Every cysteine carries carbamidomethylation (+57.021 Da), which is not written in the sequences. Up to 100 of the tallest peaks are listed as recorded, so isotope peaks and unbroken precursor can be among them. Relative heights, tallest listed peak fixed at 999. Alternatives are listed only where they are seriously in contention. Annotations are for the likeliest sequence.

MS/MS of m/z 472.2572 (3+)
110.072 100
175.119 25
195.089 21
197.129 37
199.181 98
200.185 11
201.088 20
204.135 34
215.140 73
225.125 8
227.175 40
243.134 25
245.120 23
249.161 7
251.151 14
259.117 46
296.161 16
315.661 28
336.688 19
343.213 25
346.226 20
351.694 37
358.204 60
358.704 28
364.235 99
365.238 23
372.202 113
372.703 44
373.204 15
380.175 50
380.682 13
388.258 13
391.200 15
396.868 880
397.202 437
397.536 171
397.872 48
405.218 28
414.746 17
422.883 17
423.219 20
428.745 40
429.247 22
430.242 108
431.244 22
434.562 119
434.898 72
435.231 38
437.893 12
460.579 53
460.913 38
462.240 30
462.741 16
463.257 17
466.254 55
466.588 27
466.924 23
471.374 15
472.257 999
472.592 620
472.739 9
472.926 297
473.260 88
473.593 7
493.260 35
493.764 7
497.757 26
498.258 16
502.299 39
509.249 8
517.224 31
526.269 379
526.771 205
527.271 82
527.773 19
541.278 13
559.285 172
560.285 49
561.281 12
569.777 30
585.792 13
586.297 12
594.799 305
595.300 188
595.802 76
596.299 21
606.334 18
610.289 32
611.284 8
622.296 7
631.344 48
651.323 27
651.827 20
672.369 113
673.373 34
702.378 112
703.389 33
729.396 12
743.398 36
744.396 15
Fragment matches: imm(H) (110.072) | y1 (175.119) | internal HG (195.089) | a2 (199.181) | a2 M+1 (200.185) | internal LE-CO (215.140) | internal LE-H2O (225.125) | b2 (227.175) | internal LE (243.134) | internal LH (251.151) | y6++ (336.688) | y3 (343.213) | b3-H2O (346.226) | b3 (364.235) | b3 M+1 (365.238) | b8++ (372.202) | b8++ M+1 (372.703) | b8++ M+2 (373.204) | y12+++ (396.868) | y12+++ M+1 (397.202) | y12+++ M+2 (397.536) | y12+++ M+3 (397.872) | y7++ (405.218) | b9++ (428.745) | b9++ M+1 (429.247) | y4 (430.242) | y4 M+1 (431.244) | y13+++ (434.562) | y13+++ M+1 (434.898) | y13+++ M+2 (435.231) | y9++ (462.240) | y9++ M+1 (462.741) | precursor-H2O+++ (466.254) | precursor-H2O+++ M+1 (466.588) | precursor-H2O+++ M+2 (466.924) | precursor+++ (472.257) | precursor+++ M+1 (472.592) | precursor+++ M+2 (472.926) | precursor+++ M+3 (473.260) | b10++ (493.260) | b10++ M+1 (493.764) | y10++ (497.757) | y10++ M+1 (498.258) | y11++ (526.269) | y11++ M+1 (526.771) | y11++ M+2 (527.271) | y11++ M+3 (527.773) | y5-H2O (541.278) | y5 (559.285) | y5 M+1 (560.285) | y12-H2O++ (585.792) | y12-H2O++ M+1 (586.297) | y12++ (594.799) | y12++ M+1 (595.300) | y12++ M+2 (595.802) | y12++ M+3 (596.299) | b7 (606.334) | y6 (672.369) | y6 M+1 (673.373) | b8 (743.398) | b8 M+1 (744.396)
Sequence: LLHGAGGHLESPAR, very high
Modifications: none; Elemental formula: C61H99N21O18; Mass error: +1.5 ppm; Backbone bonds with an ion: 11 of 13; Species: Homo sapiens; Order taken from the database: P12-A13

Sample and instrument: This sample is of Homo sapiens origin. Digestion was done with trypsin. Fragmented using HCD.